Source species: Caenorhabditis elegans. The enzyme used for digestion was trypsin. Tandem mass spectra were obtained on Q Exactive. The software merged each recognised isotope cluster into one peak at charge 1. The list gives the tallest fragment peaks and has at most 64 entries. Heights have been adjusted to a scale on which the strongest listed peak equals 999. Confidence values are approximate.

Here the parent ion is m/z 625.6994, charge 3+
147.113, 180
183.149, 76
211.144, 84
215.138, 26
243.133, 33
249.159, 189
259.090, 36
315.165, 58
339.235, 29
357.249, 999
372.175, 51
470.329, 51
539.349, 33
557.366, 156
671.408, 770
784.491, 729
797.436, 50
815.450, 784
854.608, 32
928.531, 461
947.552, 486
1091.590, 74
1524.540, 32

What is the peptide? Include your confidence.
KITTLEEIYLNSLPIK
Posterior probability: 0.99

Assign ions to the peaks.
{"y1": 147.113, "int LP-CO": 183.149, "int LP": 211.144, "int IT": 215.138, "int LE": 243.133, "int EE": 259.090, "int LNS": 315.165, "y3": 357.249, "int LEE": 372.175, "y4": 470.329, "b5-H2O": 539.349, "b5": 557.366, "y6": 671.408, "y7": 784.491, "b7-H2O": 797.436, "b7": 815.450, "b8": 928.531, "y8": 947.552, "b9": 1091.590}